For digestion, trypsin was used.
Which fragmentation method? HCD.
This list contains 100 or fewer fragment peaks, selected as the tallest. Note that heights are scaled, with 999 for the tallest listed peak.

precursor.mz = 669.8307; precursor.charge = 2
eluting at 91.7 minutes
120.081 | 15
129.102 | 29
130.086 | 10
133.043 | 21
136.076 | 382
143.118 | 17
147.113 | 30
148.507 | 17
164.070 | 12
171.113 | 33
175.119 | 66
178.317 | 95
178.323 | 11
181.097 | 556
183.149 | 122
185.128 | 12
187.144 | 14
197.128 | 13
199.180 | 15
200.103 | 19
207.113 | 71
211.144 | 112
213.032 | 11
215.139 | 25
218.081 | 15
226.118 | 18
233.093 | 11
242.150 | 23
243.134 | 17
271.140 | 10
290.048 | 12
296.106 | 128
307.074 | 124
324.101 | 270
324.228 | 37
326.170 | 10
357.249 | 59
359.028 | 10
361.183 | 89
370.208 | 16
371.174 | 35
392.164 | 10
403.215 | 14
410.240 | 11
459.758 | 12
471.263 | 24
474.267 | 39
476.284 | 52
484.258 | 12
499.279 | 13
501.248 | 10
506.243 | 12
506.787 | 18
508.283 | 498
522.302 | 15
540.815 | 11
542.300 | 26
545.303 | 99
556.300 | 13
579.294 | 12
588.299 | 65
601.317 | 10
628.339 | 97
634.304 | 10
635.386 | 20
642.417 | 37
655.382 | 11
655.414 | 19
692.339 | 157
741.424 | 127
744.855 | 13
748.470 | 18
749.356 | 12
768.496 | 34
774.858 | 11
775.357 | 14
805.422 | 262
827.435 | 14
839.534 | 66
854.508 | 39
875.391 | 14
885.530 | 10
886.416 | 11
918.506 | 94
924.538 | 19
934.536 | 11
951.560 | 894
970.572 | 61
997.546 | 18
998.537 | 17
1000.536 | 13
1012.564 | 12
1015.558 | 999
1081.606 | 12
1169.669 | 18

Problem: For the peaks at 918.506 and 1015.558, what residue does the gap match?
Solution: The spacing of 97.052 matches proline (P), whose residue mass is 97.053.

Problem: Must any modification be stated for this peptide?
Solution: Yes, this peptide has carbamidomethylation on C2 and oxidation on M6.

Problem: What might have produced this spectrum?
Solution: YC(cam)PLLM(ox)AIGER, probability 99%

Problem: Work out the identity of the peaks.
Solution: 1015.558 (y(9)) | 951.560 (y(9)-CH4SO) | 508.283 (y(9)++) | 136.076 (immonium Y) | 324.101 (b(2)) | 805.422 (y(7)) | 692.339 (y(6)) | 296.106 (a(2)) | 741.424 (y(7)-CH4SO) | 183.149 (int PL-CO) | 211.144 (int PL) | 545.303 (y(5)) | 628.339 (y(6)-CH4SO) | 918.506 (y(8)) | 361.183 (y(3)) | 175.119 (y(1)) | 588.299 (y(10)++) | 476.284 (y(9)-CH4SO++) | 854.508 (y(8)-CH4SO) | 474.267 (y(4)) | 324.228 (int PLL) | 371.174 (int C(cam)PL) | 171.113 (int IG) | 542.300 (int PLLM(ox)A) | 471.263 (int PLLM(ox)) | 242.150 (int AIG) | 133.043 (immonium C(cam)) | 997.546 (y(9)-H2O) | 998.537 (y(9)-NH3) | 143.118 (int IG-CO) | 403.215 (y(7)++) | 556.300 (y(10)-CH4SO++) | 499.279 (y(9)-H2O++) | 579.294 (y(10)-H2O++) | 459.758 (y(8)++) | 185.128 (int AI) | 484.258 (int C(cam)PLL) | 655.382 (int PLLM(ox)AI)

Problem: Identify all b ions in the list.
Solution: b2.

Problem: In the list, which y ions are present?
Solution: y1, y3, y4, y5, y6, y7, y8, y9 and y10.